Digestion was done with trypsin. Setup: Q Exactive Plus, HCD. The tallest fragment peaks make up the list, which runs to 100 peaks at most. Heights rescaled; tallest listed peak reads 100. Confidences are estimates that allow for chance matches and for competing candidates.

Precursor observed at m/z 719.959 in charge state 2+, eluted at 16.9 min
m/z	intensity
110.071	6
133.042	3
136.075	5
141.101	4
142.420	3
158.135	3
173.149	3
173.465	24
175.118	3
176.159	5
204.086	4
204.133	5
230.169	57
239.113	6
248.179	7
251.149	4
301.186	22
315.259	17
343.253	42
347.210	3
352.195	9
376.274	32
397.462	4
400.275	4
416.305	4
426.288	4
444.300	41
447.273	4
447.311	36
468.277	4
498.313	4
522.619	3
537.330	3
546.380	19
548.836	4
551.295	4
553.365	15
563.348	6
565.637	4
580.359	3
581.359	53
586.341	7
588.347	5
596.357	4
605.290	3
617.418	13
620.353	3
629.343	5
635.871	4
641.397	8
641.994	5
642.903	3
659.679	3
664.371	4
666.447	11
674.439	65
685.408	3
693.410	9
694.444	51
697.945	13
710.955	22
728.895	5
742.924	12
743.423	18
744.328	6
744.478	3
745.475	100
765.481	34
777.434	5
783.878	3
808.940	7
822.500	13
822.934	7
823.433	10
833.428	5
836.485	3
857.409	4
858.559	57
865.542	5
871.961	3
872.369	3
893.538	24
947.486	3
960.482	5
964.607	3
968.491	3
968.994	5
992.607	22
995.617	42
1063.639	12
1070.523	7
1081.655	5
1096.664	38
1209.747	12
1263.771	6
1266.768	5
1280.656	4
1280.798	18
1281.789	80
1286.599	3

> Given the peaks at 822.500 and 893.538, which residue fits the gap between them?
Observed 71.038, residue mass 71.037, matched to alanine (A).

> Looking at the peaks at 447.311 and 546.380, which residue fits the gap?
Observed difference: 99.069. Matching residue: valine (V). Residue mass: 99.068.

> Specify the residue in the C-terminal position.
Lysine (K)

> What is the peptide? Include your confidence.
(tmt)-LTHLAGAVAK(tmt), confident

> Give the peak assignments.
{"y(1)": 376.274, "y(2)": 447.311, "y(3)": 546.380, "y(4)": 617.418, "y(5)": 674.439, "y(6)": 745.475, "y(7)": 858.559, "y(8)": 995.617, "y(8) 2+": 498.313, "y(9)": 1096.664, "y(9) 2+": 548.836, "b(1)": 343.253, "b(2)": 444.300, "b(3)": 581.359, "b(4)": 694.444, "b(5)": 765.481, "b(6)": 822.500, "b(7)": 893.538, "b(7) 2+": 447.273, "b(8)": 992.607, "b(9)": 1063.639, "b(2)-H2O": 426.288, "b(3)-H2O": 563.348, "a(1)": 315.259, "a(2)": 416.305, "a(3)": 553.365, "a(4)": 666.447, "a(7)": 865.542, "a(8)": 964.607, "precursor-H2O 2+": 710.955, "int. TH": 239.113, "int. HL": 251.149, "int. THL": 352.195, "Imm-H": 110.071, "intact tag": 230.169}

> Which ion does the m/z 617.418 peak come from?
m/z 617.418, ion y(4), the last 4 residues (AVAK), charge 1+.

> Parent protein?
Peptidase M20 dimerisation domain-containing protein (CTHT_0031810, G0S4V5, Chaetomium thermophilum), residues 450 to 459.

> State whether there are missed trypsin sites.
No.

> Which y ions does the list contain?
y1, y2, y3, y4, y5, y6, y7, y8 and y9.